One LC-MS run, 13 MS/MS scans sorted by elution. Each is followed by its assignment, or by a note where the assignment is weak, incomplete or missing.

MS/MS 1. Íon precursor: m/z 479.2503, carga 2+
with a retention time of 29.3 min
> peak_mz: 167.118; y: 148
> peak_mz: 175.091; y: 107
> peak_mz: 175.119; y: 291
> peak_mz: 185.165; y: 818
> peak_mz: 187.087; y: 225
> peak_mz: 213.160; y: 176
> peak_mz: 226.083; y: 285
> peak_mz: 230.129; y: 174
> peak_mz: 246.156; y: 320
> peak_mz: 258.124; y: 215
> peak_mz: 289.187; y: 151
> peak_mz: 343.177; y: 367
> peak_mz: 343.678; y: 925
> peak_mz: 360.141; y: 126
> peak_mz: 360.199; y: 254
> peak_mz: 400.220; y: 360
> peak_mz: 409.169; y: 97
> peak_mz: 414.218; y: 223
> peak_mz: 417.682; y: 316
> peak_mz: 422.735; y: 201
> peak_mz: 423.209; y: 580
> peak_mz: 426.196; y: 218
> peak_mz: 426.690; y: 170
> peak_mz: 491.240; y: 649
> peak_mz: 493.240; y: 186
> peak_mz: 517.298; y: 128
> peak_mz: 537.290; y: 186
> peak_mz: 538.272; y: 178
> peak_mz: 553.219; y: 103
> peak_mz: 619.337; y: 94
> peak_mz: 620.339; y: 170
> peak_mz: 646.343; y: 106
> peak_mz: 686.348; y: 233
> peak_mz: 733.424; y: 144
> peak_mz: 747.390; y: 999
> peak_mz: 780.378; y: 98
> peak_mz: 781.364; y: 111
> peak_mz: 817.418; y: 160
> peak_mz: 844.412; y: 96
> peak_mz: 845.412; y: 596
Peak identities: y(4) at 491.240 | y(3)-NH3 at 343.177 | y(2) at 246.156 | y(1) at 175.119 | b(3) at 226.083 | y(3) at 360.199 | y(5) at 619.337
Candidate sequences:
1. GGE[-18.0106]LKMNAR [high]
Theoretical neutral mass: 956.4862 Da
Order not shown by the fragments: G1-E3

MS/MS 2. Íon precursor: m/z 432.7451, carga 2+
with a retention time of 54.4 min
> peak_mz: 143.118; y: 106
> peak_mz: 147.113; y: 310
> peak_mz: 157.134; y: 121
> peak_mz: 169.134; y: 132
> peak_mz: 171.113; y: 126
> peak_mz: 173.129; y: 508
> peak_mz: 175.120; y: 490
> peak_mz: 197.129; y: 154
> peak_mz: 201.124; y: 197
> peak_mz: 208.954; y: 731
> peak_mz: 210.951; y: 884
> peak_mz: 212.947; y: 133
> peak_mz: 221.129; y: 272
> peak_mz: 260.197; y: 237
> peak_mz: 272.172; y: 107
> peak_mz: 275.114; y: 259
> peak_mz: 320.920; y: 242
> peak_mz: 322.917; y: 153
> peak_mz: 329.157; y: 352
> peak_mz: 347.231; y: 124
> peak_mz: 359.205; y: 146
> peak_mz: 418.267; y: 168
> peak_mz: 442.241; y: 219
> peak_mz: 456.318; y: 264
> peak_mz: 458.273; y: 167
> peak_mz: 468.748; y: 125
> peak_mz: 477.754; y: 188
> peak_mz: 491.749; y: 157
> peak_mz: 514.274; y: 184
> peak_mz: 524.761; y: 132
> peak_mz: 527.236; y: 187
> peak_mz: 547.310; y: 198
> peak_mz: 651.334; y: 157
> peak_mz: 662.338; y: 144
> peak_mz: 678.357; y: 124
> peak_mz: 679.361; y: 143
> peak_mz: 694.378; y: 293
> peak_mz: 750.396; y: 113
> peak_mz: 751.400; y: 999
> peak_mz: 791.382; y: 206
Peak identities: y(7) at 751.400 | y(1) at 147.113 | y(6) at 694.378 | y(2) at 260.197 | y(5) at 547.310 | y(4)-NH3++ at 201.124 | y(4) at 418.267 | b(2) at 171.113 | y(3) at 347.231 | a(2) at 143.118
Candidate sequences:
1. LGFEASLK [very high]
Theoretical neutral mass: 863.4753 Da
Cleavage: one end was not made by the enzyme
Order not shown by the fragments: none

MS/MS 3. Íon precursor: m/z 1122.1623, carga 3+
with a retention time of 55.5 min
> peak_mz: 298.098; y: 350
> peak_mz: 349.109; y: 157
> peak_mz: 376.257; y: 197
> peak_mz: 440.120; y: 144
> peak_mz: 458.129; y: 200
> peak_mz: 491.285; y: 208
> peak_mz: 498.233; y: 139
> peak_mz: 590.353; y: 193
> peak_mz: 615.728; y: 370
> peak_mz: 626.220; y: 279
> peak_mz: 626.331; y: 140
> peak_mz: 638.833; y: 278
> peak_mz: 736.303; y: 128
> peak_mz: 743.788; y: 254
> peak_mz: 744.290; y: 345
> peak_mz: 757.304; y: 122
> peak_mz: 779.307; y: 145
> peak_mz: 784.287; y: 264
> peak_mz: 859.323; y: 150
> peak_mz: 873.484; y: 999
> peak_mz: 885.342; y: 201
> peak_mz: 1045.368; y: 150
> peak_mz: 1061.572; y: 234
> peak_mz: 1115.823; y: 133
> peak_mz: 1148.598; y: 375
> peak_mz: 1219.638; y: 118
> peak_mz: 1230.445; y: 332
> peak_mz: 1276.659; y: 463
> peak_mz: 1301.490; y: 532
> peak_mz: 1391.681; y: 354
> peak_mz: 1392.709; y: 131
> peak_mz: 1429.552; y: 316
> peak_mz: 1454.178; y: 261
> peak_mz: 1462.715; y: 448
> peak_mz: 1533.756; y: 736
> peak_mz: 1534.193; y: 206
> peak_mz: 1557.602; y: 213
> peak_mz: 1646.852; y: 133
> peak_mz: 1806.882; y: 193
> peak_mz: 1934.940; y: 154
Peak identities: y(7) at 873.484 | y(15) at 1533.756 | b(12) at 1301.490 | y(12) at 1276.659 | y(14) at 1462.715 | y(10) at 1148.598 | b(11)++ at 615.728 | y(13) at 1391.681 | b(2) at 298.098 | b(14)++ isotope at 744.290 | b(11) at 1230.445 | b(13) at 1429.552 | b(5) at 626.220 | y(12)++ at 638.833 | b(7) at 784.287 | b(14)++ at 743.788 | y(9) at 1061.572 | b(15) at 1557.602 | y(4) at 491.285 | b(8) at 885.342 | b(3) at 458.129 | y(3) at 376.257 | y(17) at 1806.882 | y(5) at 590.353 | y(19) at 1934.940 | b(16)++ at 859.323 | b(9) at 1045.368 | b(15)++ at 779.307 | b(3)-H2O at 440.120 | int PWVDK at 626.331 | int PWVD at 498.233 | y(16) at 1646.852 | precursor-H2O+++ at 1115.823 | y(11) at 1219.638
Candidate sequences:
1. HC[+57.0215]C[+57.0215]PAGTTC[+57.0215]NAAQGAC[+57.0215]IAADGASSTPWVDKTK picked at isotope +1 [very high]
Theoretical neutral mass: 3362.4537 Da
Order not shown by the fragments: H1-C2, P4-A5, G6-T7, N10-A11, S24-T25, P26-W27, K30-K32

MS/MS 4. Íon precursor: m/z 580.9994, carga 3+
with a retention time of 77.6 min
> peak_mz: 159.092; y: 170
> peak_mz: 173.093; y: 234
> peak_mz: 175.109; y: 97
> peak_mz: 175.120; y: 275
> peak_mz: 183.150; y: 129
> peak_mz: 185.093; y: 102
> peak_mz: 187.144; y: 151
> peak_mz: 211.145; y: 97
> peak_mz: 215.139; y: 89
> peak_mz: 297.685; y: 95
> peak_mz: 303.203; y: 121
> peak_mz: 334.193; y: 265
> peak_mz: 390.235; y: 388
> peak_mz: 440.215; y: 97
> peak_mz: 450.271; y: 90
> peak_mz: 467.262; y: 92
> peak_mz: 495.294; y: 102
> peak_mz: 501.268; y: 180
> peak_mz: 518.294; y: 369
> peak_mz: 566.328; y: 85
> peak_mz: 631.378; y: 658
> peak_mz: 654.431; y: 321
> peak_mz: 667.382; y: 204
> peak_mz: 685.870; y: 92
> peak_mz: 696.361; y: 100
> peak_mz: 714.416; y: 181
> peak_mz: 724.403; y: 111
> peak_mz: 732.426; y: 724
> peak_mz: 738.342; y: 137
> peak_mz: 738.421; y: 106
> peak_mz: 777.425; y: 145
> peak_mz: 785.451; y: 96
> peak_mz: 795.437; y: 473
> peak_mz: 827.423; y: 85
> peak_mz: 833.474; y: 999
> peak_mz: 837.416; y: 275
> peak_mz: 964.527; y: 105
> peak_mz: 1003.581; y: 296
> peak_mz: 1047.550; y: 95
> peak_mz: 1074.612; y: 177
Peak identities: y(8) at 833.474 | y(7) at 732.426 | y(6) at 631.378 | b(9) at 795.437 | y(4) at 390.235 | y(5) at 518.294 | y(10) at 1003.581 | b(7)++ at 334.193 | b(2) at 173.093 | b(7) at 667.382 | y(7)-H2O at 714.416 | y(5)-NH3 at 501.268 | y(11) at 1074.612 | int IT-CO at 187.144 | b(9)-H2O at 777.425 | y(3) at 303.203 | b(8) at 738.421 | b(5) at 440.215 | int IT at 215.139
Candidate sequences:
1. ATGE[-18.0106]VVKAGITTLQSGVK [moderate]

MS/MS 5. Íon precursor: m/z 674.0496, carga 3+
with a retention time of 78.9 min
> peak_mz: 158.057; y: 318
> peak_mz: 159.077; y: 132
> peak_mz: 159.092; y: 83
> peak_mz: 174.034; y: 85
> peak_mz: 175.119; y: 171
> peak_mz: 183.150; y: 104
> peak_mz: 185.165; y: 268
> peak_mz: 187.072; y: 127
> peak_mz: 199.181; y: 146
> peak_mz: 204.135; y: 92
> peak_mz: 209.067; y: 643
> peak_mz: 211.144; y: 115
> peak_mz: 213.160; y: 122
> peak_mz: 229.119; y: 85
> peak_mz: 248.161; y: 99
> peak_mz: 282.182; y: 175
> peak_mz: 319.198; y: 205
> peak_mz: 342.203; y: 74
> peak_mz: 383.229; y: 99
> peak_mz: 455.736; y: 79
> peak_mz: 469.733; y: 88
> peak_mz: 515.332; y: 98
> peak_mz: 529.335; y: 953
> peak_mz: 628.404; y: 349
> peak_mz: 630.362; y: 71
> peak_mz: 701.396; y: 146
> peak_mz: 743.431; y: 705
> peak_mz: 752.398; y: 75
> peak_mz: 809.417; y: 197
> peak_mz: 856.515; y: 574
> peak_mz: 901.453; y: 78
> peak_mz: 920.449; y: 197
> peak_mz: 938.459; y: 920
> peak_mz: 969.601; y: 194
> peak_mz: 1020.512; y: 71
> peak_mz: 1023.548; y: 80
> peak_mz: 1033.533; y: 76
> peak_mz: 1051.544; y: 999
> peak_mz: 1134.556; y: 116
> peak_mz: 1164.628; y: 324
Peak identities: b(10) at 1051.544 | y(5) at 529.335 | b(9) at 938.459 | y(7) at 743.431 | y(8) at 856.515 | y(6) at 628.404 | b(11) at 1164.628 | y(3) at 319.198 | b(8) at 809.417 | b(9)-H2O at 920.449 | y(9) at 969.601 | int PLA at 282.182 | a(2) at 159.077 | b(2) at 187.072 | int PL at 211.144 | int PL-CO at 183.150 | int PLAT at 383.229 | y(2) at 248.161 | b(9)++ at 469.733 | int ID at 229.119 | a(10) at 1023.548 | b(10)-H2O at 1033.533 | int IID at 342.203
Candidate sequences:
1. GEAKPTD[-18.0106]KEIIIDVPLATK [very low]
2. GEAKPT[-18.0106]DKEIIIDVPLATK [very low]
3. GEAKPTDKE[-18.0106]IIIDVPLATK [very low]

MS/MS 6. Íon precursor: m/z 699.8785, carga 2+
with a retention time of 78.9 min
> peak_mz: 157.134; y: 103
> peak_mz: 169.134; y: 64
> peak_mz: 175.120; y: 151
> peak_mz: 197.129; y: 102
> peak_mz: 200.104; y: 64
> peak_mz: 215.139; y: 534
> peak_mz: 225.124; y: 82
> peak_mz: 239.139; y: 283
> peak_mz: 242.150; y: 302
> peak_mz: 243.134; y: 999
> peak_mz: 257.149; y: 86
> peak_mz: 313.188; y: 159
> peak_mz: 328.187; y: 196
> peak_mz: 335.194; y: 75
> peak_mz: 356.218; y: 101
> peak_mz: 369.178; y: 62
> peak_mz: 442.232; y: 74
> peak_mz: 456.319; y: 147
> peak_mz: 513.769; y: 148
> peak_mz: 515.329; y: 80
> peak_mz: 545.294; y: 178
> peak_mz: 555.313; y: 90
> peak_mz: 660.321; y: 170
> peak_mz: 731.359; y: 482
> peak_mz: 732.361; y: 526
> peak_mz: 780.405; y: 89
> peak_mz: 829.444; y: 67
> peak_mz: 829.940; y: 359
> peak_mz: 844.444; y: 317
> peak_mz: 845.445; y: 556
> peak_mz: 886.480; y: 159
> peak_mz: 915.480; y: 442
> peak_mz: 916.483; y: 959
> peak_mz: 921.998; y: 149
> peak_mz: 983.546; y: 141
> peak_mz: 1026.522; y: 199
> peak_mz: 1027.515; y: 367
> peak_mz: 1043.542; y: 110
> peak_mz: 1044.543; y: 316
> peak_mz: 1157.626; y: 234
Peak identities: b(2) at 243.134 | a(2) at 215.139 | y(7) at 731.359 | y(9) at 915.480 | y(8) at 844.444 | y(10)-NH3 at 1026.522 | y(5) at 545.294 | y(6) at 660.321 | int IQA at 313.188 | y(10) at 1043.542 | b(3) at 356.218 | b(5) at 555.313 | b(2)-H2O at 225.124 | y(3) at 335.194 | int EIQA at 442.232
Candidate sequences:
1. LEIQAIADD[-18.0106]ITSK [moderate]

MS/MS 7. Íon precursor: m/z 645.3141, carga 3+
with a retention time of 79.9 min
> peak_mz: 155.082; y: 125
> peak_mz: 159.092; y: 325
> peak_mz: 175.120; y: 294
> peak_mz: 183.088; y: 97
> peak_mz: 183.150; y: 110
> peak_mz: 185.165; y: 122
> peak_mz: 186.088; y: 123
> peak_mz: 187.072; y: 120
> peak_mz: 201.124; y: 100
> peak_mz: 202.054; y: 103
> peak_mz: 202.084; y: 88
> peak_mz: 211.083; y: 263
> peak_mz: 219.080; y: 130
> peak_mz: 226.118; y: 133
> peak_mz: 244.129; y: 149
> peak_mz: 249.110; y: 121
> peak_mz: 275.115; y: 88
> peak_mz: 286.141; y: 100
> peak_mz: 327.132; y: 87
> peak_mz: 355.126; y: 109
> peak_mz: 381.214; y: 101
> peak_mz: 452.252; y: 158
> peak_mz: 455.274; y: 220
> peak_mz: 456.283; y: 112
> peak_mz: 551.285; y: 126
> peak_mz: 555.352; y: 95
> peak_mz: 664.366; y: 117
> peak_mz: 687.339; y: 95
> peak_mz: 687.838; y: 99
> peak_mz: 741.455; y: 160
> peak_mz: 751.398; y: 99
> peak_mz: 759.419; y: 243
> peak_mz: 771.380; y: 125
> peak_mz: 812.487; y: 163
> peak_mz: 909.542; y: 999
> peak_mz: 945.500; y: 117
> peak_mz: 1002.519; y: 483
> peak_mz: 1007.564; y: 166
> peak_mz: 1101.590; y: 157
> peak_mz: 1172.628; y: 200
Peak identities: y(9) at 1002.519 | W immonium at 159.092 | y(7) at 759.419 | y(11) at 1172.628 | y(4) at 452.252 | y(10) at 1101.590 | b(2) at 219.080 | b(2)-CH4SO at 155.082 | y(8) at 945.500 | y(3) at 381.214 | int DGI at 286.141
Candidate sequences:
1. AM[+15.9949]NSGDGIAVGWLGHASFK [high]
Theoretical neutral mass: 1932.9152 Da
Cleavage: one end was not made by the enzyme
Order not shown by the fragments: A1-M2, N3-I8, L13-H15, S17-K19

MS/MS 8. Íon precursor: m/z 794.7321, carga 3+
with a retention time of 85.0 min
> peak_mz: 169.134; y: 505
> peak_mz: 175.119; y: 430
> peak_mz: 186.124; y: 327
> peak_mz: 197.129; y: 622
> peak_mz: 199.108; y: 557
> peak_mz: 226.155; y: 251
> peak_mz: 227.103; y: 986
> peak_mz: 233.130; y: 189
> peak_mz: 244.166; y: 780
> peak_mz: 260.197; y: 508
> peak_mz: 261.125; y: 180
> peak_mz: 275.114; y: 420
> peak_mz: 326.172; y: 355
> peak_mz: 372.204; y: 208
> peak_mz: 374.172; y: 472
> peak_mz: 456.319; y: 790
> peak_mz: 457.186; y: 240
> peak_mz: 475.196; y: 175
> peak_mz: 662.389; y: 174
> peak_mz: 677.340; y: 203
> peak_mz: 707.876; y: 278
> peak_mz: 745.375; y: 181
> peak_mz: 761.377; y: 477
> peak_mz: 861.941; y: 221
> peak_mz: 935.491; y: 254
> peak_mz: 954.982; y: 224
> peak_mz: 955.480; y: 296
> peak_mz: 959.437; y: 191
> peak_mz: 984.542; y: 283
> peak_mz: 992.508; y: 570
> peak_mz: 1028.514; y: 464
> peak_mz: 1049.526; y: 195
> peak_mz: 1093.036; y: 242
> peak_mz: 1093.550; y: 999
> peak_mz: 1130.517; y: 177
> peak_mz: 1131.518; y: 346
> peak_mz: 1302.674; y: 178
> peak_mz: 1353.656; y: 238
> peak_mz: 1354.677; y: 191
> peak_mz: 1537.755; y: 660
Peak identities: y(11) at 1093.550 | int PE at 227.103 | y(2) at 244.166 | y(15) at 1537.755 | b(2) at 197.129 | y(10) at 992.508 | int TP at 199.108 | a(2) at 169.134 | y(21)+++ at 761.377 | int PEF at 374.172 | b(9) at 1028.514 | b(3) at 326.172 | int GK at 186.124 | y(18)++ isotope at 955.480 | y(9) at 935.491 | y(2)-H2O at 226.155 | y(20)++ at 1093.036 | y(18)++ at 954.982 | y(17)++ at 861.941 | int WGK at 372.204 | y(13)++ at 677.340 | int PY-CO at 233.130 | int PY at 261.125 | y(6) at 662.389
Candidate sequences:
1. VPEFWGKPSPYTGGTDFLGTPK picked at isotope +1 [very high]
Theoretical neutral mass: 2380.1739 Da
Order not shown by the fragments: G6-K7, P8-S9, P10-Y11, G14-D16, F17-T20, P21-K22

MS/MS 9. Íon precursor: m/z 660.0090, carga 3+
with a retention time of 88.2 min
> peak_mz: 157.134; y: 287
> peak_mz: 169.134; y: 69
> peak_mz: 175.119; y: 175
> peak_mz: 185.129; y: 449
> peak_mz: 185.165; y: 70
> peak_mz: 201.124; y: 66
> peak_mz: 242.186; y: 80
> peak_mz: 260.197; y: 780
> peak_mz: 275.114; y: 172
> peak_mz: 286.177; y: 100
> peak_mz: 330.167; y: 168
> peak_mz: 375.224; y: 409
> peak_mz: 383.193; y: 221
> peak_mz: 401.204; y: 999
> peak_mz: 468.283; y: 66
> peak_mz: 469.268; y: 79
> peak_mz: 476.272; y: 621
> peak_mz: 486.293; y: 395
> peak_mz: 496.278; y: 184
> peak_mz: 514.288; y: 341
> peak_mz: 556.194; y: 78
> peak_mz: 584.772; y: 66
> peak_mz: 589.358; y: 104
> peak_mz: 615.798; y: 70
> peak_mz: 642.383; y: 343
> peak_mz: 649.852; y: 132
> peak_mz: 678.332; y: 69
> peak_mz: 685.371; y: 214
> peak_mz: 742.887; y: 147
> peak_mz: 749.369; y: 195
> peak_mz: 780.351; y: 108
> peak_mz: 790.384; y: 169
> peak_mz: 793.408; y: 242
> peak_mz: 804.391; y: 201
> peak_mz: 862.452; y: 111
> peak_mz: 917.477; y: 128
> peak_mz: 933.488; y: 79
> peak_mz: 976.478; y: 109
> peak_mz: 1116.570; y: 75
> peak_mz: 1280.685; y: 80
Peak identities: b(6) at 804.391 | y(7) at 749.369 | b(7) at 917.477 | y(8) at 862.452 | y(9) at 933.488 | b(9) at 1116.570 | y(6) at 678.332
Candidate sequences:
1. FEERLEIQAIADDITSK [high]
Theoretical neutral mass: 1977.0055 Da
Cleavage: one end was not made by the enzyme
Order not shown by the fragments: F1-E6, D12-K17

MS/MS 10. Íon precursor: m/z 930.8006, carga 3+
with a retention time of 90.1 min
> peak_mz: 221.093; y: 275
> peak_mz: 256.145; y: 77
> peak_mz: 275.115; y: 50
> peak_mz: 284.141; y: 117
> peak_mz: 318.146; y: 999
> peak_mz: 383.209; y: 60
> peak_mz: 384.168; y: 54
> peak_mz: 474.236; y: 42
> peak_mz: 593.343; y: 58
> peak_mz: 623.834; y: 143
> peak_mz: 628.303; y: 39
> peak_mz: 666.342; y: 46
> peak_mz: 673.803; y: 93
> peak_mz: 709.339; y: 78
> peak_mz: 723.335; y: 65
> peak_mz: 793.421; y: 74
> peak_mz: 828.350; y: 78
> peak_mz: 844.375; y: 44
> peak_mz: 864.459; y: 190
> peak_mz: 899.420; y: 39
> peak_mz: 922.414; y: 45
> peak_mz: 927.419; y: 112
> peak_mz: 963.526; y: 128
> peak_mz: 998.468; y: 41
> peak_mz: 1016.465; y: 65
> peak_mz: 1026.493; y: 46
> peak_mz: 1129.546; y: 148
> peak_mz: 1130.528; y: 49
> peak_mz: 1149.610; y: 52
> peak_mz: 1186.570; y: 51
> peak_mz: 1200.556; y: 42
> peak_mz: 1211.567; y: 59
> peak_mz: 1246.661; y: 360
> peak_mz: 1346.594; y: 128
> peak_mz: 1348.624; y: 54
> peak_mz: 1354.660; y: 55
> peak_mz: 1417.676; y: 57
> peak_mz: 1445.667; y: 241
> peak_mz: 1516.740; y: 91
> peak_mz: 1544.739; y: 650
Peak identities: b(14) at 1544.739 | y(10) at 1246.661 | b(2) at 221.093 | b(13) at 1445.667 | y(7) at 864.459 | b(10) at 1129.546 | y(10)++ at 623.834 | y(8) at 963.526 | b(12) at 1346.594 | int PW at 284.141 | b(12)++ at 673.803 | a(14) at 1516.740 | int PW-CO at 256.145 | y(6) at 793.421 | b(13)++ at 723.335 | b(9) at 1016.465 | int VPW at 383.209 | y(4) at 593.343 | a(13) at 1417.676 | y(9) at 1149.610 | b(11) at 1186.570 | b(19)-NH3++ at 1026.493
Candidate sequences:
1. YGLNAVC[+57.0215]THLGC[+57.0215]VVPWVAAENK[+57.0215]FK [moderate]

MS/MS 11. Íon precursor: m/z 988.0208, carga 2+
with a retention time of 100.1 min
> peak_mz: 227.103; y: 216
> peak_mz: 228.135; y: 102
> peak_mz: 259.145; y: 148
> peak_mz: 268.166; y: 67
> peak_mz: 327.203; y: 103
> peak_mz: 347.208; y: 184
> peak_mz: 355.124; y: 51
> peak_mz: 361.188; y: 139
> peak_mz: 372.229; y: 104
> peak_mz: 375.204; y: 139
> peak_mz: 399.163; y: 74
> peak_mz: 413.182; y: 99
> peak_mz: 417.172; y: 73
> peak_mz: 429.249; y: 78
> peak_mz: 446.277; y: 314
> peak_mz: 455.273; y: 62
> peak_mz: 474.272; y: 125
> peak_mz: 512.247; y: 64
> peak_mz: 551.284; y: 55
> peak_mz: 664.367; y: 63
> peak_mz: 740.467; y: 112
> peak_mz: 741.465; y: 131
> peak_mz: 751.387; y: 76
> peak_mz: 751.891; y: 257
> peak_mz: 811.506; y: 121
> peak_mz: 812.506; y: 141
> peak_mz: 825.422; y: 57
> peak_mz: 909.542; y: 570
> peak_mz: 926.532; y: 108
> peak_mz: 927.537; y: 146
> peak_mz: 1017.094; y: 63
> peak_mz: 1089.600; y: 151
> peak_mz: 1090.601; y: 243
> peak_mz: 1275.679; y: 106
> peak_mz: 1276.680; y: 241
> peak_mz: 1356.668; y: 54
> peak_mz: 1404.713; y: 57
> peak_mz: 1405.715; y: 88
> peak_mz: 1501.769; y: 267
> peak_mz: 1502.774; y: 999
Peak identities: a(5) at 446.277 | y(13) at 1501.769 | y(10) at 1089.600 | b(5) at 474.272 | y(8) at 811.506 | y(7) at 740.467 | y(9) at 926.532 | y(11) at 1275.679 | b(4) at 327.203 | y(12) isotope at 1405.715 | y(13)++ at 751.387 | y(12) at 1404.713
Candidate sequences:
1. VGLGFPEWYDAGKVVVE[-18.0106]K [very low]

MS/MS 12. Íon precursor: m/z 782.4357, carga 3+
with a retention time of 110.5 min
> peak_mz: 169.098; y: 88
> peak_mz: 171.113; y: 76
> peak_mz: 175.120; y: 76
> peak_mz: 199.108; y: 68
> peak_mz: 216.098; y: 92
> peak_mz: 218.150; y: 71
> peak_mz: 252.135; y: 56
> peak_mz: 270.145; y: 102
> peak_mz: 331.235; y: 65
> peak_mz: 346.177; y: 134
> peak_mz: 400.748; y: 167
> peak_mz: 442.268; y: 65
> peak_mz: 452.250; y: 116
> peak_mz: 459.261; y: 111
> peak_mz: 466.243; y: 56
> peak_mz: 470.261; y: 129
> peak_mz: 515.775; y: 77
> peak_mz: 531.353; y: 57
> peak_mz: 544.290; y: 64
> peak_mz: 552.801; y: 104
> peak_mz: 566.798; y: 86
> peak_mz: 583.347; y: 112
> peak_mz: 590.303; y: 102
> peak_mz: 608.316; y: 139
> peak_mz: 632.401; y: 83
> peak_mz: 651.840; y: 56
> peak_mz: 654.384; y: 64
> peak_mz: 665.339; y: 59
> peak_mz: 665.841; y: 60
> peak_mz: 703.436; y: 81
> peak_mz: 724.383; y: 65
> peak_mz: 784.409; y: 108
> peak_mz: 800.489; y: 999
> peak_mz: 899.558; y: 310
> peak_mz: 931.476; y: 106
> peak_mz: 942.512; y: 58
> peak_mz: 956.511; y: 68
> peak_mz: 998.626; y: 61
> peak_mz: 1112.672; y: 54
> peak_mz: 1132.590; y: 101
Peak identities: y(8) at 800.489 | y(9) at 899.558 | y(8)++ at 400.748 | b(11)-H2O++ at 608.316 | b(3) at 346.177 | int PATSL at 470.261 | int PATSLL at 583.347 | b(4) at 459.261 | b(5) at 590.303 | int PAT at 270.145 | b(10) at 1132.590 | int TN at 216.098 | int PA at 169.098 | b(10)++ at 566.798 | y(6) at 632.401 | y(7) at 703.436 | a(2) at 171.113 | y(2) at 218.150 | b(2) at 199.108 | y(3) at 331.235 | y(10) at 998.626 | b(12)-H2O++ isotope at 665.841 | b(12)-H2O++ at 665.339 | y(5) at 531.353 | int PAT-H2O at 252.135 | y(11) at 1112.672
Candidate sequences:
1. TPFIMKFVGE[-18.0106]TNVVPATSLLAK [moderate]

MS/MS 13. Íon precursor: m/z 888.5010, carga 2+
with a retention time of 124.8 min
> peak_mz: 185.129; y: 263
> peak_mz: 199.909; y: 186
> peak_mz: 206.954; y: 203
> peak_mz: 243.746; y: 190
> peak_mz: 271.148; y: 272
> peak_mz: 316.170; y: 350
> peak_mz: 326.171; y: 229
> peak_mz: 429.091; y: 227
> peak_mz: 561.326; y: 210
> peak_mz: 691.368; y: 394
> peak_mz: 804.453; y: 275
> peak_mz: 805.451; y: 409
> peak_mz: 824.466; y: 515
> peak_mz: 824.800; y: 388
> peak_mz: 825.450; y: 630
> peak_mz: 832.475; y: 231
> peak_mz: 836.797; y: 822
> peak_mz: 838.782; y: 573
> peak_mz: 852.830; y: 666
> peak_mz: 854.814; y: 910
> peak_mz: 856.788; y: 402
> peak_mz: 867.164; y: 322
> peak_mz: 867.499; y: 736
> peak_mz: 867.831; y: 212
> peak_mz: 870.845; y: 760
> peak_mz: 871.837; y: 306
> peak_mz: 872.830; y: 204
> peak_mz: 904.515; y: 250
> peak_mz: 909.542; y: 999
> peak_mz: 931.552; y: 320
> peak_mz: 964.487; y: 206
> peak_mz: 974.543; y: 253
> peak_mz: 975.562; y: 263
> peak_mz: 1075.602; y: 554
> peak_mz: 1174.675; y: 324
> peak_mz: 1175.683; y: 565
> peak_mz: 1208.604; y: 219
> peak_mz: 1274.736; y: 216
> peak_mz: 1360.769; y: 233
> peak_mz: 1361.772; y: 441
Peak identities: y(12) isotope at 1175.683 | y(11) at 1075.602 | y(14) isotope at 1361.772 | y(8) isotope at 805.451 | y(7) at 691.368 | b(3) at 316.170 | y(12) at 1174.675 | y(8) at 804.453 | b(2) at 185.129 | y(10) at 974.543 | y(14) at 1360.769
Candidate sequences:
1. IAMVSVVTAVLGEITSGK picked at isotope +1 [high]
Theoretical neutral mass: 1773.9910 Da
Order not shown by the fragments: I1-A2, S5-V6, A9-V10, G12-K18

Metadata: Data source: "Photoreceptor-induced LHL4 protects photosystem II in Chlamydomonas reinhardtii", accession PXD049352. Sample species: Chlamydomonas reinhardtii. Digestion enzyme: trypsin. The instrument in this experiment was Orbitrap Exploris 480.